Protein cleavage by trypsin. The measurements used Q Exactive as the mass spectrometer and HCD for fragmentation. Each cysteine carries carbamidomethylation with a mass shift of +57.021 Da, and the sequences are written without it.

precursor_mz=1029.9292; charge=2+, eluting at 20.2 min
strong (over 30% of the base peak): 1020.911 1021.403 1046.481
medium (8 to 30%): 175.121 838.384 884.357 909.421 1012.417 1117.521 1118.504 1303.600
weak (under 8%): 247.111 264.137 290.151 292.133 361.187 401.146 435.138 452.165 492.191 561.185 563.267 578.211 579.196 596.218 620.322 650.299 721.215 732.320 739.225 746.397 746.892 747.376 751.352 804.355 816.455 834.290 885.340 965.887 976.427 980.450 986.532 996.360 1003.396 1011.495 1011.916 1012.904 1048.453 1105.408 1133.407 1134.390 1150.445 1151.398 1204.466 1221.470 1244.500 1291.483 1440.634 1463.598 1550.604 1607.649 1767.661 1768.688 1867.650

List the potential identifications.
QYCGSCWAHASTSAMADR [99%]

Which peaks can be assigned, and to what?
y1 at 175.121, y2 at 290.151, y3 at 361.187, y5 at 563.267, y6 at 650.299, y7 at 751.352, y8 at 838.384, y9 at 909.421, y10 at 1046.481, y11 at 1117.521, y12 at 1303.600, y13^2+ at 732.320, y15^2+ at 804.355, y16^2+ at 884.357, b2 at 292.133, b3 at 452.165, b5 at 596.218, b10 at 1221.470, b3-NH3 at 435.138, b5-H2O at 578.211, b5-NH3 at 579.196, b6-NH3 at 739.225, b9-NH3 at 1133.407, b11-NH3 at 1291.483, b14-NH3 at 1550.604, a2 at 264.137, prec-H2O^2+ at 1020.911

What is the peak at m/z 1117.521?
m/z 1117.521 corresponds to y11, i.e. the last 11 residues (AHASTSAMADR), charge 1+.

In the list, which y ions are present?
y1, y2, y3, y5, y6, y7, y8, y9, y10, y11, y12, y13, y15 and y16.

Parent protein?
Cathepsin Z (CTSZ, Q9UBR2), residues 87 to 104.